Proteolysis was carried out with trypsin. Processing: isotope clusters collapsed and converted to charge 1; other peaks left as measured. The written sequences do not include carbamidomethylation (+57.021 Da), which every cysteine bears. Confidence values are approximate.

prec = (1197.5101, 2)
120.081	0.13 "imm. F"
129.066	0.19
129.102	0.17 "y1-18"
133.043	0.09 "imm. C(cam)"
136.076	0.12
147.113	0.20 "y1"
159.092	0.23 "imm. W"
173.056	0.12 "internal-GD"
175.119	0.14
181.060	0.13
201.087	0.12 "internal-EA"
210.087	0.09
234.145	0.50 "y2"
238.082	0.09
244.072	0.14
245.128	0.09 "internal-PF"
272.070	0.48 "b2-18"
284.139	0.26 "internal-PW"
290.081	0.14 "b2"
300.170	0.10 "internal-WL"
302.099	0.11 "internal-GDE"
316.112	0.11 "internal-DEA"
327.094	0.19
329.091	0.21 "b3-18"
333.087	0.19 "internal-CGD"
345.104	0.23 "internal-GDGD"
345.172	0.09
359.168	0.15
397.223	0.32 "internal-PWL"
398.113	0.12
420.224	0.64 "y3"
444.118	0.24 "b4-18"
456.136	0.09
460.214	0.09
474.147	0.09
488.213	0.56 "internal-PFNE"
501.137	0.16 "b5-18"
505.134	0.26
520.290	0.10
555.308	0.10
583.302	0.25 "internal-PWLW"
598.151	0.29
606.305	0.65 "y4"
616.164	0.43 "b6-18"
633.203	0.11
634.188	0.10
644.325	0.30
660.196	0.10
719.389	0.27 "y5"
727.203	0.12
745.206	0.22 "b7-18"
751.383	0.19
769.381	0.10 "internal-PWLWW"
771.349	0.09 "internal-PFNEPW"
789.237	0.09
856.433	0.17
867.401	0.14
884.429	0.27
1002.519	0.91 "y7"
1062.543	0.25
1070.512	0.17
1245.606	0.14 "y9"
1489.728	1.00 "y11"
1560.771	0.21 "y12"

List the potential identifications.
ECGDGDEAAPFNEPWLWWSK 99%

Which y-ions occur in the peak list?
y1, y2, y3, y4, y5, y7, y9, y11 and y12.